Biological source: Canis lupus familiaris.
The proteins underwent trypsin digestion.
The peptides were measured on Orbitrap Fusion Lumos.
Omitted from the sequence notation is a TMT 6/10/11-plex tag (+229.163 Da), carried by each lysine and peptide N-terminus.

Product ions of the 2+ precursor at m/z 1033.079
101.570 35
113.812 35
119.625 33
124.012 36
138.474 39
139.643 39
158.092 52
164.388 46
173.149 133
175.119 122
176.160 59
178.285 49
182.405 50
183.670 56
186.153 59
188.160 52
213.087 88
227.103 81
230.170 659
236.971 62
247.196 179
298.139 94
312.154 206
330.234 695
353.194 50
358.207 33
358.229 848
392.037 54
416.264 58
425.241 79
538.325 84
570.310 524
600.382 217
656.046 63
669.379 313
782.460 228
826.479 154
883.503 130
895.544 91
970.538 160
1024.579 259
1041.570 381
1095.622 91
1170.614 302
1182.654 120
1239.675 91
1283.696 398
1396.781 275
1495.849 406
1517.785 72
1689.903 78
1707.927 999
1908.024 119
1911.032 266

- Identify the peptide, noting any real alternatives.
  QPDVILEASGPEAIQIR
Confidence in the match: secure, 99%
Also possible: none

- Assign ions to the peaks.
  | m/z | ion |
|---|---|
| 1707.927 | y(16) |
| 358.229 | b(1) |
| 330.234 | a(1) |
| 230.170 | cleaved tag |
| 570.310 | b(3) |
| 1495.849 | y(14) |
| 1283.696 | y(12) |
| 1041.570 | y(10) |
| 669.379 | b(4) |
| 1170.614 | y(11) |
| 1396.781 | y(13) |
| 1024.579 | b(7) |
| 782.460 | b(5) |
| 600.382 | y(5) |
| 312.154 | internal PDV |
| 970.538 | y(9) |
| 826.479 | y(7) |
| 883.503 | y(8) |
| 175.119 | y(1) |
| 1182.654 | b(9) |
| 298.139 | internal PEA |
| 1095.622 | b(8) |
| 895.544 | b(6) |
| 1239.675 | b(10) |
| 213.087 | internal PD |
| 538.325 | internal PDVIL |
| 227.103 | internal PE |
| 425.241 | internal PDVI |
| 1689.903 | y(16)-H2O |
| 416.264 | y(3) |
| 158.092 | y(1)-NH3 |

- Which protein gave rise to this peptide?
  Utrophin (Q5JCF5), residues 1931 to 1947 (not unique: other genes encoding it, 1).

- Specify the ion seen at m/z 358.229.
  m/z 358.229: b(1), the first residue (Q), charge 1+.

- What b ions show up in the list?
  b1, b3, b4, b5, b6, b7, b8, b9 and b10.

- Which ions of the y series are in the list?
  y1, y3, y5, y7, y8, y9, y10, y11, y12, y13, y14 and y16.